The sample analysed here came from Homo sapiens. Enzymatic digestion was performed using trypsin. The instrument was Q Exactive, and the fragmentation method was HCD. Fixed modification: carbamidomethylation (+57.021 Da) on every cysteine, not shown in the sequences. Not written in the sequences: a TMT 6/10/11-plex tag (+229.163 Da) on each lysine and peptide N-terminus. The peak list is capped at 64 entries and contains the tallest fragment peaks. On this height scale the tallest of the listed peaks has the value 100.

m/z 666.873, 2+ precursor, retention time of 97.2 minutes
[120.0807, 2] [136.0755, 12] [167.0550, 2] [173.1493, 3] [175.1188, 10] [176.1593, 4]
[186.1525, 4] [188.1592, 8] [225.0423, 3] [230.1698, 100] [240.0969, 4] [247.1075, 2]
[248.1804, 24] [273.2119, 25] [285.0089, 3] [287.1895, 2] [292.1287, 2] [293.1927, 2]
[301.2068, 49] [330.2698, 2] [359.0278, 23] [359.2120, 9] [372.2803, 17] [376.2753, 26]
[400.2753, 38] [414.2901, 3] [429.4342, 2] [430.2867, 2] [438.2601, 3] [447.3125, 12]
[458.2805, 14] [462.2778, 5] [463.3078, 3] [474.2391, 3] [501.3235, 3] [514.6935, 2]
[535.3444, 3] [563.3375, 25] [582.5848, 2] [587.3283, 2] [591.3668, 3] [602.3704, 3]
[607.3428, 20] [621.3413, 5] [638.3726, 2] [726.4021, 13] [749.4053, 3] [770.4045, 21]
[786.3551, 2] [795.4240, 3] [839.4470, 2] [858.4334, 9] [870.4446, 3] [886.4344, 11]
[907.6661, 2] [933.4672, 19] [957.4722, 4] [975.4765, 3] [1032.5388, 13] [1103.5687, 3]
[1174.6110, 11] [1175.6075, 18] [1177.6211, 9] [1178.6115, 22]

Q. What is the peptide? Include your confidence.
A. AVYYCAK [confident]

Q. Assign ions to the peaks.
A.
  136.0755 immonium Y
  230.1698 whole tag
  273.2119 a1
  301.2068 b1
  372.2803 a2
  376.2753 y1
  400.2753 b2
  430.2867 y2-NH3
  447.3125 y2
  535.3444 a3
  563.3375 b3
  607.3428 y3
  726.4021 b4
  770.4045 y4
  858.4334 a5
  886.4344 b5
  933.4672 y5
  957.4722 b6
  1032.5388 y6